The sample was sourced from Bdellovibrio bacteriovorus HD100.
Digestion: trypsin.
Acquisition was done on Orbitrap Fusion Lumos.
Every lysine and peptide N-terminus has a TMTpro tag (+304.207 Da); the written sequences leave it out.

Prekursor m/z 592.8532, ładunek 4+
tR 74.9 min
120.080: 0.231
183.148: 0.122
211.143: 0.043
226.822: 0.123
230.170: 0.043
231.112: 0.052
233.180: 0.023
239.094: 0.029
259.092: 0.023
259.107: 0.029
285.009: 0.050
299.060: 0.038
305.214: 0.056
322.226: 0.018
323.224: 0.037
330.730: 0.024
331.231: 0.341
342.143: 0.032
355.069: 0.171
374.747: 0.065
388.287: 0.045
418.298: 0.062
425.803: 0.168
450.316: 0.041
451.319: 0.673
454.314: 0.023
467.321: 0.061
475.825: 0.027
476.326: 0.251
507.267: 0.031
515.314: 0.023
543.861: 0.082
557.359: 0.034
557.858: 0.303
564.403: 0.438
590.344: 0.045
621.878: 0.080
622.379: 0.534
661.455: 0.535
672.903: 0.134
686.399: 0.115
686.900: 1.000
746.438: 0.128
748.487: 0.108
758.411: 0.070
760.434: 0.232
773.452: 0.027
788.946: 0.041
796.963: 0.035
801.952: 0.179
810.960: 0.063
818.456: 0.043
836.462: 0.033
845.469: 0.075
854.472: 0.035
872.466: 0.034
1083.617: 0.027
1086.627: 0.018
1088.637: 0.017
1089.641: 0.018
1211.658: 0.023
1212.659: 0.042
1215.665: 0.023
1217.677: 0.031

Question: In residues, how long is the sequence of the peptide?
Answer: 12 residues.

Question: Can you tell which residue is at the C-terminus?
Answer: Lysine, K.

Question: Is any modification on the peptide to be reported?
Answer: The answer is no.

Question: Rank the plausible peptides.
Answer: LKTYEEFTSPLK
Conf.: 99%

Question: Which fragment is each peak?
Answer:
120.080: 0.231 immonium F
183.148: 0.122 internal-PL-CO
211.143: 0.043 internal-PL
226.822: 0.123 ?
230.170: 0.043 ?
231.112: 0.052 ?
233.180: 0.023 ?
239.094: 0.029 ?
259.092: 0.023 internal-EE
259.107: 0.029 ?
285.009: 0.050 ?
299.060: 0.038 ?
305.214: 0.056 cleaved tag
322.226: 0.018 ?
323.224: 0.037 ?
330.730: 0.024 ?
331.231: 0.341 y3 2+
342.143: 0.032 ?
355.069: 0.171 ?
374.747: 0.065 y4 2+
388.287: 0.045 ?
418.298: 0.062 b1
425.803: 0.168 b2 2+
450.316: 0.041 ?
451.319: 0.673 y1
454.314: 0.023 ?
467.321: 0.061 b3-H2O 2+
475.825: 0.027 ?
476.326: 0.251 b3 2+
507.267: 0.031 ?
515.314: 0.023 ?
543.861: 0.082 ?
557.359: 0.034 ?
557.858: 0.303 b4 2+
564.403: 0.438 y2
590.344: 0.045 ?
621.878: 0.080 ?
622.379: 0.534 b5 2+
661.455: 0.535 y3
672.903: 0.134 ?
686.399: 0.115 ?
686.900: 1.000 b6 2+
746.438: 0.128 ?
748.487: 0.108 y4
758.411: 0.070 ?
760.434: 0.232 b7 2+
773.452: 0.027 ?
788.946: 0.041 ?
796.963: 0.035 ?
801.952: 0.179 b8-H2O 2+
810.960: 0.063 b8 2+
818.456: 0.043 ?
836.462: 0.033 ?
845.469: 0.075 b9-H2O 2+
854.472: 0.035 b9 2+
872.466: 0.034 ?
1083.617: 0.027 ?
1086.627: 0.018 ?
1088.637: 0.017 ?
1089.641: 0.018 ?
1211.658: 0.023 ?
1212.659: 0.042 ?
1215.665: 0.023 ?
1217.677: 0.031 ?

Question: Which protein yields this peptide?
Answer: Adenylate kinase (adk, P61115), residues 170 to 181.

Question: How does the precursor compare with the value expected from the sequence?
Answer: The error is -1.5 ppm, given a calculated m/z of 592.8541.

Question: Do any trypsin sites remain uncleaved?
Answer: 1 left uncut: after K2.